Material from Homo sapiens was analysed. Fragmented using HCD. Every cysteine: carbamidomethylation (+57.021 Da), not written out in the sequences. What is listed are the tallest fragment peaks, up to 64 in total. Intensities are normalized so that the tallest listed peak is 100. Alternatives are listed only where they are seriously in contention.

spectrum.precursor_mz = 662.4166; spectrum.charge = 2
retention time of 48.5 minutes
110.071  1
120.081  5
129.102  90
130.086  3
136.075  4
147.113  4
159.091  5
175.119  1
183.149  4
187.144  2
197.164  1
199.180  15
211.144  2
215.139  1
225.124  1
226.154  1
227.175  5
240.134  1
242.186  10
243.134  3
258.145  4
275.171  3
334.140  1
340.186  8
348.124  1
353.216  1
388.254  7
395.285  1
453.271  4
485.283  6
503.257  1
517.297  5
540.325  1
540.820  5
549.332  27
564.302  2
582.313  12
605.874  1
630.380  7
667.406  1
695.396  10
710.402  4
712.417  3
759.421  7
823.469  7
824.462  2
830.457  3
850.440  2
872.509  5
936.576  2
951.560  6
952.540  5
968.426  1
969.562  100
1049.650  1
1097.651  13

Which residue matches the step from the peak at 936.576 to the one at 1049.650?
Subtraction gives 113.074, which matches the residue mass of leucine or isoleucine (L/I) (113.084).

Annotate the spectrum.
y_1 +K 147.113, y_2 +Q 275.171, y_3 +L 388.254, y_4 +E 517.297, y_5 +L 630.380, y_6 +E 759.421, y_7 +L 872.509, y_8 +P 969.562, y_8^2+ 485.283, y_9 +K 1097.651, y_9^2+ 549.332, y_10^2+ +L 605.874, b_2 +LL 227.175, b_8 936.576, b_9 +L 1049.650, y_1-H2O 129.102, y_1-NH3 130.086, y_2-NH3 258.145, y_8-NH3 952.540, y_9-H2O^2+ 540.325, y_9-NH3^2+ 540.820, a_2 199.180, PL-CO internal 183.149, PL internal 211.144, LE-CO internal 215.139, LE-H2O internal 225.124, KP internal 226.154, LK internal 242.186, LE internal 243.134, PLE internal 340.186, PLEL internal 453.271, PLELE internal 582.313, PLELEL internal 695.396

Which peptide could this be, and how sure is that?
- LLKPLELELQK: 99%

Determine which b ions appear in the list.
b2, b8 and b9.